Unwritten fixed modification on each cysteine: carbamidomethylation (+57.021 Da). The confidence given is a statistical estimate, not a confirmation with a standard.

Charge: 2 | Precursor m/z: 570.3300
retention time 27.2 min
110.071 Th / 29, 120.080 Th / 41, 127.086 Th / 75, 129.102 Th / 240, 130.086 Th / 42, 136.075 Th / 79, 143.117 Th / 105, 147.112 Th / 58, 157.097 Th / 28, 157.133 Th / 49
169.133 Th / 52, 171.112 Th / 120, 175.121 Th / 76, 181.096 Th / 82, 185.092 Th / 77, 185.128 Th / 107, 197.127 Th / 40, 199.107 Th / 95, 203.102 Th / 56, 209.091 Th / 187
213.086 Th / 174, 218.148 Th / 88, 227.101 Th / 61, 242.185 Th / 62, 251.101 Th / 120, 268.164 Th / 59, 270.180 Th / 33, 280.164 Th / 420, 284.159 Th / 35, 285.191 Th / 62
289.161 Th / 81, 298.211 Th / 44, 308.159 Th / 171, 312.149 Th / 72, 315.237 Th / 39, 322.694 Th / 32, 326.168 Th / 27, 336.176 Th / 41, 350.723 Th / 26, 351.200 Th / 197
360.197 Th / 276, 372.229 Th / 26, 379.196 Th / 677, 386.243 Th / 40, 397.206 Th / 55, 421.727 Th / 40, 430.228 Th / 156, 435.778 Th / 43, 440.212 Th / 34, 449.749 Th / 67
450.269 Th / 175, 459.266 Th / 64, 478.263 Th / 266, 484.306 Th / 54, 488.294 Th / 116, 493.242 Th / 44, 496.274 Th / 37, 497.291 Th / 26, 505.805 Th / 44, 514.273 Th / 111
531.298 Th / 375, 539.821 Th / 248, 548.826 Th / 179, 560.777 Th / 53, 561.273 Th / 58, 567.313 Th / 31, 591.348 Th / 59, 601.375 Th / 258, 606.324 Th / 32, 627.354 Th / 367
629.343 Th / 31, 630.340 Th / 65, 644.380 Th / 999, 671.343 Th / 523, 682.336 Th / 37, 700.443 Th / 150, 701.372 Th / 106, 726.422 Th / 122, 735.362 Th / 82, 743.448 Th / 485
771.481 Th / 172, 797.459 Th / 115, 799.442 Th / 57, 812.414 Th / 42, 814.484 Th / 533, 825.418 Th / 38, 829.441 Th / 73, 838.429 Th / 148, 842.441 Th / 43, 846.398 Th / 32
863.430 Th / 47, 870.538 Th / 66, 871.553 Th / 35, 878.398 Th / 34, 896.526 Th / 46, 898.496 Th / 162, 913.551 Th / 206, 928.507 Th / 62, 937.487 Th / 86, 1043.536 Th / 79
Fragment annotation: 289.161: y2, 360.197: y3, 531.298: y4, 644.380: y5, 322.694: y5^2+, 743.448: y6, 372.229: y6^2+, 814.484: y7, 913.551: y8, 505.805: y9^2+, 227.101: b2, 326.168: b3, 397.206: b4, 496.274: b5, 514.273: y4-NH3, 627.354: y5-NH3, 726.422: y6-NH3, 797.459: y7-NH3, 896.526: y8-NH3, 497.291: y9-NH3^2+, 209.091: b2-H2O, 308.159: b3-H2O, 379.196: b4-H2O, 478.263: b5-H2O, 591.348: b6-H2O, 199.107: a2, 143.117: internal VA-CO, 169.133: internal PV-CO, 171.112: internal VA, 197.127: internal PV, 268.164: internal PVA, 270.180: internal VAV, 285.191: internal LK[Carbamyl]
Top candidate: EPVAVLK[Carbamyl]ANR
Match probability: 90%
Also possible: none
Chemical formula: C49H86N16O15
Monoisotopic mass: 1138.6459 Da
Cleavages seen: 8 of 9
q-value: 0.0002
Taxon: Homo sapiens
Order not fixed by the main ion series: N9-R10

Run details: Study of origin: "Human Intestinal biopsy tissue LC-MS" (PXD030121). The biological material was derived from Homo sapiens. Enzyme: trypsin. Fragmentation: HCD; instrument: Orbitrap Exploris 480.